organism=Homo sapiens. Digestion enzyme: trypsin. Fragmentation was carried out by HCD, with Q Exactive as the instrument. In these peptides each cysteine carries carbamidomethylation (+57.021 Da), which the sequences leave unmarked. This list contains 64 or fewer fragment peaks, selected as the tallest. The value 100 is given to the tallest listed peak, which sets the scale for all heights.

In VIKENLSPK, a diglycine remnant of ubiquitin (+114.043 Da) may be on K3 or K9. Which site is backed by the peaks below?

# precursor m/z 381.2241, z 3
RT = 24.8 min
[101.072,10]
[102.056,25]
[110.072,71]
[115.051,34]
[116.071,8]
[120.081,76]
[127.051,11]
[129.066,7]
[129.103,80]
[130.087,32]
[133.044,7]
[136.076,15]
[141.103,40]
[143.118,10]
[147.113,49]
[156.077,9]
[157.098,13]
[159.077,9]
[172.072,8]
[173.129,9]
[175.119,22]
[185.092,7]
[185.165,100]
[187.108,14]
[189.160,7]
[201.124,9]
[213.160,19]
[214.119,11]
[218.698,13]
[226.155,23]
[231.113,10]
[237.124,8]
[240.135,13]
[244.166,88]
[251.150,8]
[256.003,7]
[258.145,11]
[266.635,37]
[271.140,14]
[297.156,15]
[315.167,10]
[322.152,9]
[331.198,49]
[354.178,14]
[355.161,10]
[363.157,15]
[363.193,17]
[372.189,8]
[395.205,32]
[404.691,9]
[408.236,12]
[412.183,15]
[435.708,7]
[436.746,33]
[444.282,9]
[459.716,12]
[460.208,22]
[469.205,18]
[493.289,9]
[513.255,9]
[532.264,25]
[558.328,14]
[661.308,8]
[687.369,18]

The signal assigned to y1 at 147.113, y2 at 244.166 and y3 at 331.198 is compatible with K3 and not with K9. The modification is located at K3, i.e. VIK[GG]ENLSPK.

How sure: confident, 99%
Explained peaks: 102.06 imm. E | 129.10 y1-H2O | 130.09 y1-NH3 | 147.11 y1 | 157.10 y3-H2O 2+ | 185.17 a2 | 213.16 b2 | 226.16 y2-H2O | 244.17 y2 | 297.16 internal NLS-H2O | 315.17 internal NLS | 331.20 y3 | 444.28 y4 | 558.33 y5 | 687.37 y6